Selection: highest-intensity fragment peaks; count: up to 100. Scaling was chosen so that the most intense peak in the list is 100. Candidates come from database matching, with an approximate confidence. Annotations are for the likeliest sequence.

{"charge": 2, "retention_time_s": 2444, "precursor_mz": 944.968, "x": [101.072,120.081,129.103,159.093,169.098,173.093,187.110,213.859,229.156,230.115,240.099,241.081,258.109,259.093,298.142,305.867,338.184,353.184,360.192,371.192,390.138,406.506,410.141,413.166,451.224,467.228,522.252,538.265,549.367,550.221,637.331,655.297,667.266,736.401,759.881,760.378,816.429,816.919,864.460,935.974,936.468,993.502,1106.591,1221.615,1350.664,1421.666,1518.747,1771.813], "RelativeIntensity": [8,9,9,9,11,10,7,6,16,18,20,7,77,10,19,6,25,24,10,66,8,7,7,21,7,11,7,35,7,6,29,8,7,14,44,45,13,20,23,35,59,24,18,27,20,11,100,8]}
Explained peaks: a1 = 101.072, internal PA = 169.098, a2 = 230.115, b2-H2O = 240.099, b2-NH3 = 241.081, b2 = 258.109, internal PAE = 298.142, y2 = 338.184, b3-H2O = 353.184, b3 = 371.192, internal PAED = 413.166, b4-NH3 = 451.224, y3 = 467.228, b5-NH3 = 522.252, y4 = 538.265, y5 = 637.331, internal PAEDLE = 655.297, y6 = 736.401, y13++ = 759.881, y13++ isotope = 760.378, y14++ = 816.429, y7 = 864.460, precursor-H2O++ = 935.974, precursor-NH3++ = 936.468, y8 = 993.502, y9 = 1106.591, y10 = 1221.615, y11 = 1350.664, y13 = 1518.747
Sequences that fit:
#1 QELPAEDLEQVVAEYR | secure, 99%
Modified residues: none; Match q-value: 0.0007; Protein match: Pyruvate, phosphate dikinase (SAMN02745219_00017, A0A1M6A5N3); Neutral mass: 1887.921 Da

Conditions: Recorded for this sample: organism: Desulfofundulus kuznetsovii; strain: TPOSR; material: cells; genotype: wild type; treatment: electron donor: butanol; dose: 5 mM; medium: sulfate basal medium with cobalt and vitamin B12; time: mid-exponential phase; setting: 55 °C. The proteins underwent trypsin digestion. The spectra come from Orbitrap Exploris 480, and fragmentation was by HCD.